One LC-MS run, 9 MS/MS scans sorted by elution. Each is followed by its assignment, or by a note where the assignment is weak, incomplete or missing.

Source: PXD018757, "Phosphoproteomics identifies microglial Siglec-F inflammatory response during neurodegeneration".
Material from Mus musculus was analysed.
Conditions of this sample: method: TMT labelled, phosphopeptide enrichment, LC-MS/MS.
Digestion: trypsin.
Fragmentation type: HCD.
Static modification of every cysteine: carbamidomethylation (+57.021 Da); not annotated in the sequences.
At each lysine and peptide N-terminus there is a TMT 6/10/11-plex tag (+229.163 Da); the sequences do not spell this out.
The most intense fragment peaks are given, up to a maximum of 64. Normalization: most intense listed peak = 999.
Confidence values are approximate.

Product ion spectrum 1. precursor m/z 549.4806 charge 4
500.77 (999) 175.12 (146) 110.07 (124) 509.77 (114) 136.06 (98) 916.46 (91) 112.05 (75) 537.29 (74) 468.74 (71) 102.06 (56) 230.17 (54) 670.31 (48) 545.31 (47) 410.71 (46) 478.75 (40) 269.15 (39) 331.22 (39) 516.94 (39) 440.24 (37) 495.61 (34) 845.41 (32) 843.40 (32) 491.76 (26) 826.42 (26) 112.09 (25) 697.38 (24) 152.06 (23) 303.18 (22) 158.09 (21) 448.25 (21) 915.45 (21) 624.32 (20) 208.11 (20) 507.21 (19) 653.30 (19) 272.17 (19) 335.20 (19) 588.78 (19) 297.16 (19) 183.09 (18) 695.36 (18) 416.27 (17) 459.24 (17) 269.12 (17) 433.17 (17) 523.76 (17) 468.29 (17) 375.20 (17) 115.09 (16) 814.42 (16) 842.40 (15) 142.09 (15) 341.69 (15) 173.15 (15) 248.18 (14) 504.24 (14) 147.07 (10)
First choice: VSEHS[+79.9663]S[+79.9663]PEEEASPHQR, secure, 98%
Mods: phosphorylation on S5 and phosphorylation on S6
Calculated mass: 2193.8932 Da
Mass error: +0.0 ppm
From protein: Protein phosphatase 1 regulatory subunit 1B (Ppp1r1b, Q60829)
Protein positions: 41-56
Organism: Mus musculus
Annotated peaks: y1 175.12, imm(H) 110.07, y4 537.29, imm(E) 102.06, whole tag 230.17, b3 545.31, y4++ 269.15, y3 440.24, imm(R-NH3) 112.09, y2 303.18, y1-NH3 158.09, y5 624.32, y6 695.36, b2 416.27, b4++ 341.69

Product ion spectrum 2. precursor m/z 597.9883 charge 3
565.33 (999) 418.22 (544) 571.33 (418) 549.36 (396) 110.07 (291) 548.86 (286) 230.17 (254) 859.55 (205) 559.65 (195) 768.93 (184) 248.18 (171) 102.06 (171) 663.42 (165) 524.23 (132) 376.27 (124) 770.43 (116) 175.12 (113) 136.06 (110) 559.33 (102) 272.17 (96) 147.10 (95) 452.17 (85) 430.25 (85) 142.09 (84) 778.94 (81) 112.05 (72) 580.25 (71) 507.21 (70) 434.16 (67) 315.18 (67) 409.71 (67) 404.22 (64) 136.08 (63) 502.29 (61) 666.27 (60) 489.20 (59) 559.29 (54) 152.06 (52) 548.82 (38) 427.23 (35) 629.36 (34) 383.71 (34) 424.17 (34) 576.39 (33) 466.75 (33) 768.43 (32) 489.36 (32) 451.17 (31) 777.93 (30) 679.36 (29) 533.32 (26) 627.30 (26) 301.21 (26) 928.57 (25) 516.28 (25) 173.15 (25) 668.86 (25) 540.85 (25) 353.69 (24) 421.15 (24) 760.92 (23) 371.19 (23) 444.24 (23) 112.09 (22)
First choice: NERHS[+79.9663]PVSSLK, secure, 99%
Mods: phosphorylation on S5
Calculated mass: 1790.9446 Da
Mass error: -0.8 ppm
From protein: Ankyrin-2 (Ank2, Q8C8R3)
Protein positions: 1847-1857
Organism: Mus musculus
Annotated peaks: p-H3PO4+++ 565.33, b5-H3PO4++ 418.22, imm(H) 110.07, whole tag 230.17, y6 859.55, imm(E) 102.06, y4 663.42, y1 376.27, b3++ 315.18, b3 629.36, b4++ 383.71, y3 576.39, b6-H3PO4++ 466.75, y2 489.36, y8-H3PO4++ 533.32, y7-H3PO4 928.57, b7-H3PO4++ 516.28, int PVSS 371.19, imm(R-NH3) 112.09

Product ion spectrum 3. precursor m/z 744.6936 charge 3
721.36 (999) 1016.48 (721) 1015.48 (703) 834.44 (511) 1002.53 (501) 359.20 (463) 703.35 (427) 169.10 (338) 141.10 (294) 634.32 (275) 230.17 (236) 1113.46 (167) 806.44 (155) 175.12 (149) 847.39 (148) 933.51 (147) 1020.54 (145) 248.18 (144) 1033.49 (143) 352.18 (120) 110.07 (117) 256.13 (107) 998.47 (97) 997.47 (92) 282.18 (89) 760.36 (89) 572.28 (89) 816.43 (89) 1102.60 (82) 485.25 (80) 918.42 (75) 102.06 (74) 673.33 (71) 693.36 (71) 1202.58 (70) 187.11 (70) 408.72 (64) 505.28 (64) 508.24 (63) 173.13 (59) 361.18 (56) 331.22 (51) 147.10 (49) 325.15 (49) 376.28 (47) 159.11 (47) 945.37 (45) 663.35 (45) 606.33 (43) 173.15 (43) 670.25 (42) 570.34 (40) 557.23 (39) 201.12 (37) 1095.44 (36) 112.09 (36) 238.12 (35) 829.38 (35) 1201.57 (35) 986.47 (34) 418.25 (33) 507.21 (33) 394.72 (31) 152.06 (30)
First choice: TSSESIVSVPASSTSGS[+79.9663]PSR, secure, 99%
Mods: phosphorylation on S17
Calculated mass: 2231.0521 Da
Mass error: +3.1 ppm
From protein: Actin-binding LIM protein 2 (Ablim2, Q8BL65)
Protein positions: 278-297
Organism: Mus musculus
Annotated peaks: b5 721.36, y11-H3PO4 iso1 1016.48, y11-H3PO4 1015.48, b6 834.44, b8-H2O 1002.53, y3 359.20, b5-H2O 703.35, int PA 169.10, int PA-CO 141.10, b4 634.32, whole tag 230.17, y11 1113.46, a6 806.44, y1 175.12, y9-H3PO4 847.39, b7 933.51, b8 1020.54, int PAS 256.13, y8-H3PO4 760.36, y6-H3PO4 572.28, b6-H2O 816.43, y5-H3PO4 485.25, y10-H3PO4 918.42, imm(E) 102.06, y7-H3PO4 673.33, a5 693.36, int VS 187.11, b3 505.28, y11-H3PO4++ 508.24, int SI-CO 173.13, b1 331.22, int VS-CO 159.11, y9 945.37, a4 606.33, y6 670.25, y11++ 557.23, int SI 201.12, y11-H2O 1095.44, imm(R-NH3) 112.09, int PAS-H2O 238.12, y13-H3PO4 1201.57, b2 418.25

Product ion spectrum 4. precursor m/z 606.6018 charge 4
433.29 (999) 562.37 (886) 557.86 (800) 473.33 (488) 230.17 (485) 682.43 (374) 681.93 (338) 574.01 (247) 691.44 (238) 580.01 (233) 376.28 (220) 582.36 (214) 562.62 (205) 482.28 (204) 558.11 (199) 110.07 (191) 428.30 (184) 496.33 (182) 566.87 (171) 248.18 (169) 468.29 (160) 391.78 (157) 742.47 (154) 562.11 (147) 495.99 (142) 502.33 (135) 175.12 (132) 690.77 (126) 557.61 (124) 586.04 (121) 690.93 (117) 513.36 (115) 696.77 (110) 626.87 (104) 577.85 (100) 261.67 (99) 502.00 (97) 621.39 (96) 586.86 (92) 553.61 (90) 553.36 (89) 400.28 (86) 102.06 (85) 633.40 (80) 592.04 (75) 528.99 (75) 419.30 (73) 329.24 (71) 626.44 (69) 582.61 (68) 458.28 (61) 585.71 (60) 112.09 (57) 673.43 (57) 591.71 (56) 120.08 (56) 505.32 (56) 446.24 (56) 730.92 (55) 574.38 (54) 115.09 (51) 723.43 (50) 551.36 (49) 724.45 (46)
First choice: VAIIRT[+79.9663]PPKS[+79.9663]PATPK, secure, 99%
Mods: phosphorylation on T6 and phosphorylation on S10
Calculated mass: 2422.3723 Da
Mass error: +2.4 ppm
From protein: Microtubule-associated protein 2 (Map2, P20357)
Protein positions: 1645-1659
Organism: Mus musculus
Annotated peaks: b6-H3PO4++ 433.29, y2 473.33, whole tag 230.17, y9-H3PO4++ iso1 682.43, y9-H3PO4++ 681.93, y1 376.28, b6++ 482.28, b5++ 391.78, y5 742.47, b3 513.36, b2 400.28, y8-H3PO4++ 633.40, b1 329.24, b4 626.44, imm(R-NH3) 112.09, y9++ 730.92, y5-H2O 724.45

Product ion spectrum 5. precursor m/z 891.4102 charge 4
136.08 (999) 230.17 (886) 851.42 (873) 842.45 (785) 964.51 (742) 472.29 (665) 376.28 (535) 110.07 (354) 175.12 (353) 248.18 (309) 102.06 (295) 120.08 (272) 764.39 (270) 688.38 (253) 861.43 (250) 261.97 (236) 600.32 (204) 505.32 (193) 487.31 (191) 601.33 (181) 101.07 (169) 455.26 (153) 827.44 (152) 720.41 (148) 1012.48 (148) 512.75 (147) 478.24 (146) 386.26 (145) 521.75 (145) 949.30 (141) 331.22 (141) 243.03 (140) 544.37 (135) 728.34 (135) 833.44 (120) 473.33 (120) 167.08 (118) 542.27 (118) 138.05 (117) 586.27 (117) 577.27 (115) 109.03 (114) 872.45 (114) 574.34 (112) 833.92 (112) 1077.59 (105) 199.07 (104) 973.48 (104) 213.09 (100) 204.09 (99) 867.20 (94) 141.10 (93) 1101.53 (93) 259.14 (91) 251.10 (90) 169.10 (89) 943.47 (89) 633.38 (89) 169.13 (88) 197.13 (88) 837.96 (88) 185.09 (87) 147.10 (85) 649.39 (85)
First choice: GVTSNTS[+79.9663]DS[+79.9663]ESSSKGQEDAILSYEPVTR, outside chance, 10%; GVTSNT[+79.9663]SDS[+79.9663]ESSSKGQEDAILSYEPVTR, outside chance, 10%; GVTSNTS[+79.9663]DSESSS[+79.9663]KGQEDAILSYEPVTR, outside chance, 10%; GVTSNT[+79.9663]SDSESSS[+79.9663]KGQEDAILSYEPVTR, outside chance, 10%; something else, uncertain, 60%
Same sequence; the site is what is uncertain.
Annotated peaks under the best match: imm(Y) 136.08, whole tag 230.17, y7 851.42, y8 964.51, y4 472.29, y1 175.12, imm(E) 102.06, y6 764.39, b5 688.38, b3 487.31, y5 601.33, imm(Q) 101.07, y4-NH3 455.26, b2 386.26, b4 574.34, y9 1077.59, b8-H3PO4 973.48, y2-NH3 259.14

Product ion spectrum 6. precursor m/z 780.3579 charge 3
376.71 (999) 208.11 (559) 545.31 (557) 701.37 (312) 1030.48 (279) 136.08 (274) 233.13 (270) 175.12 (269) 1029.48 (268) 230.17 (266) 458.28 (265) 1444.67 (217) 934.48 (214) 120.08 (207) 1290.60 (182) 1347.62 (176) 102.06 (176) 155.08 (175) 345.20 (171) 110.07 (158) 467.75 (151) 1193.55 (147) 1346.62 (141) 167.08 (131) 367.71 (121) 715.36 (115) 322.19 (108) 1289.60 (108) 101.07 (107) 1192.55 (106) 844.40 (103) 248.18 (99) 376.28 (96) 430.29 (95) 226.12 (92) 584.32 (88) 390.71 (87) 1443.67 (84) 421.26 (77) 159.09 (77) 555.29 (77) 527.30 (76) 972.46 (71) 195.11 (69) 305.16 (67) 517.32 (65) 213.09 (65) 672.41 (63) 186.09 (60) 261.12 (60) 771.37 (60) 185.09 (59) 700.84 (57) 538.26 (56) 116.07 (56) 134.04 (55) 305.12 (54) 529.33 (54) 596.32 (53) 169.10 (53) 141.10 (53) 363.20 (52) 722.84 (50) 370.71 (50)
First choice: DLSSS[+79.9663]PPGPYGQEMYVFR, favoured, 75%; DLSS[+79.9663]SPPGPYGQEMYVFR, outside chance, 20%
Same sequence; the site is what is uncertain.
From protein: 5'-AMP-activated protein kinase subunit beta-2 (Prkab2, Q6PAM0)
Protein positions: 179-196
Organism: Mus musculus
Annotated peaks under the best match: b3 545.31, b5-H3PO4 701.37, y8 iso1 1030.48, imm(Y) 136.08, y1 175.12, y8 1029.48, whole tag 230.17, b2 458.28, imm(F) 120.08, y11 iso1 1347.62, imm(E) 102.06, b1 345.20, y9 iso1 1193.55, y11 1346.62, y5 715.36, y2 322.19, y10 1289.60, imm(Q) 101.07, y9 1192.55, y6 844.40, a2 430.29, y4 584.32, y12 1443.67, y3 421.26, b3-H2O 527.30, y7 972.46, y2-NH3 305.16, a3 517.32

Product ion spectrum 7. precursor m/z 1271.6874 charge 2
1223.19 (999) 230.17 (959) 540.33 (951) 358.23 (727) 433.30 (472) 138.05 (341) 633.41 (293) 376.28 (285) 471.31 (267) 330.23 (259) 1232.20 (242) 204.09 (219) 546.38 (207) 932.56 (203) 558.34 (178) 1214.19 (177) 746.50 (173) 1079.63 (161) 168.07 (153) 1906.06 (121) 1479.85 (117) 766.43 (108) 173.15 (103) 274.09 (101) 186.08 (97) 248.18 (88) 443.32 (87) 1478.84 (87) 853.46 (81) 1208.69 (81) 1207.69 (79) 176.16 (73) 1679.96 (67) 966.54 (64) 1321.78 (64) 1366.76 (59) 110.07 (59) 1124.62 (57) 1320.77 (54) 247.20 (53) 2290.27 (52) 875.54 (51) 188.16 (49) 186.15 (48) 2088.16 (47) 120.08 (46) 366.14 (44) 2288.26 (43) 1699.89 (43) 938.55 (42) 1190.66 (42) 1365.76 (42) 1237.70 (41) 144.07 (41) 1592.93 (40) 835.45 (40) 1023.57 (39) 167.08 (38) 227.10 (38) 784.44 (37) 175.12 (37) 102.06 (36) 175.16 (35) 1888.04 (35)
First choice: QLSPES[+79.9663]LGTLQFGELSLGK, probable, 95%; QLS[+79.9663]PESLGTLQFGELSLGK, outside chance, 5%
Same sequence; the site is what is uncertain.
Mods: phosphorylation on S6
Calculated mass: 2541.3497 Da
Mass error: +4.1 ppm
From protein: Microtubule-associated protein 1A (Map1a, Q9QYR6)
Protein positions: 1203-1221
Organism: Mus musculus
Annotated peaks under the best match: whole tag 230.17, b3-H2O 540.33, b1 358.23, y2 433.30, y4 633.41, y1 376.28, b2 471.31, a1 330.23, y3 546.38, y7 932.56, b3 558.34, y5 746.50, y8 1079.63, y12 iso1 1479.85, b5-H2O 766.43, a2 443.32, y12 1478.84, b6-H3PO4 853.46, y9 iso1 1208.69, y9 1207.69, b7-H3PO4 966.54, y10 iso1 1321.78, b11-H3PO4 iso1 1366.76, b9-H3PO4 1124.62, y10 1320.77, y6 875.54, imm(F) 120.08, y9-NH3 1190.66, b11-H3PO4 1365.76, b10-H3PO4 1237.70, b8-H3PO4 1023.57, int PE 227.10, b5 784.44, imm(E) 102.06

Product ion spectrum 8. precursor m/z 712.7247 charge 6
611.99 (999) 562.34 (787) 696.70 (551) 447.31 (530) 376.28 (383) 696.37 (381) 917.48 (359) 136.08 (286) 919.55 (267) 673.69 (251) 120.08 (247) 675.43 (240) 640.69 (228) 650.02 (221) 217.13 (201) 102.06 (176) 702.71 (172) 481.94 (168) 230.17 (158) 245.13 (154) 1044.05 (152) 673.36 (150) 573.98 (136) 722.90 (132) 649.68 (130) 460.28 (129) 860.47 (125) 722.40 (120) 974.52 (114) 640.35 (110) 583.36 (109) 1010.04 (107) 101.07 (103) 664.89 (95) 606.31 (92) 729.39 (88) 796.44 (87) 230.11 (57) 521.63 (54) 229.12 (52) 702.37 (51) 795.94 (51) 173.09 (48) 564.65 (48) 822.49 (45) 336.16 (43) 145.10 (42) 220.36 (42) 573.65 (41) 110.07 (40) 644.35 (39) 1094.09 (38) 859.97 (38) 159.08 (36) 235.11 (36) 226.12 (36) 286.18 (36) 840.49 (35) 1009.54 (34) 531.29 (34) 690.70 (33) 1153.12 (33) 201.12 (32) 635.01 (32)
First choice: VKVENHYDFQDIASVVALTQTYATAEPFIDAK, probable, 90%
Mods: only the fixed ones
Calculated mass: 4270.2770 Da
Mass error: +6.4 ppm
From protein: Synapsin-2 (Syn2, Q64332)
Protein positions: 281-312
Organism: Mus musculus
Annotated peaks: b11+++ 611.99, y3 562.34, y2 447.31, y1 376.28, b11++ 917.48, imm(Y) 136.08, y6 919.55, b13+++ iso1 673.69, imm(F) 120.08, y4 675.43, b12+++ iso1 650.02, int PF-CO 217.13, imm(E) 102.06, b8+++ 481.94, whole tag 230.17, int PF 245.13, b14-H2O++ 1044.05, b13+++ 673.36, b8++ iso1 722.90, b12+++ 649.68, y6++ 460.28, b8++ 722.40, b6++ 583.36, imm(Q) 101.07, b7++ 664.89, b9++ iso1 796.44, int TQ 230.11, int VE 229.12, b14+++ 702.37, b9++ 795.94, int AT 173.09, y5 822.49, int TYA 336.16, int AT-CO 145.10, b10+++ 573.65, imm(H) 110.07, b15-NH3++ 1094.09, b10++ 859.97, int AS 159.08, int YA 235.11, int SVV 286.18, b13++ 1009.54, int VE-CO 201.12

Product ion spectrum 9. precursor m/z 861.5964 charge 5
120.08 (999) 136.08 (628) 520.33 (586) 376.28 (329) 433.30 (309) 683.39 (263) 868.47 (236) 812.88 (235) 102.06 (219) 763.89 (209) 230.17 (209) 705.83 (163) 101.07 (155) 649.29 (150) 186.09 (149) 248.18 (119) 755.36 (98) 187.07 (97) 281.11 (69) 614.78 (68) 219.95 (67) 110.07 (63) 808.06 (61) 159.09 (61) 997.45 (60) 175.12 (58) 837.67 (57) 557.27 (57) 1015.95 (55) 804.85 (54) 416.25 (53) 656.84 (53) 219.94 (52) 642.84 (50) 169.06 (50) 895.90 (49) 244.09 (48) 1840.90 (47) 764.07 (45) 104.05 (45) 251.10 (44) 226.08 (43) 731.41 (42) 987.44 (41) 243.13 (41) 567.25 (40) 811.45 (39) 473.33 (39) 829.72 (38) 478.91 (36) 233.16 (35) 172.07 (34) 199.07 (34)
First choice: KEDS[+79.9663]DDS[+79.9663]LVDYGEGVNGQFNEDGSFIGQYSGK, probable, 90%
Mods: phosphorylation on S4 and phosphorylation on S7
Calculated mass: 4302.9128 Da
Mass error: +7.6 ppm
From protein: Neuronal cell adhesion molecule (Nrcam, Q810U4)
Protein positions: 1200-1231
Organism: Mus musculus
Annotated peaks: imm(F) 120.08, imm(Y) 136.08, y3 520.33, y1 376.28, y2 433.30, y4 683.39, y6 868.47, b10-H3PO4++ 812.88, imm(E) 102.06, whole tag 230.17, b8-H3PO4++ 705.83, imm(Q) 101.07, b7-H3PO4++ 649.29, int GQ 186.09, b9-H3PO4++ 755.36, int GE 187.07, b6++ 614.78, b5++ 557.27, b14-H3PO4++ 1015.95, b3++ 416.25, int GE-H2O 169.06, int NE 244.09, int YS 251.10, int NE-H2O 226.08, b13-H3PO4++ 987.44, y5 811.45, int NG 172.07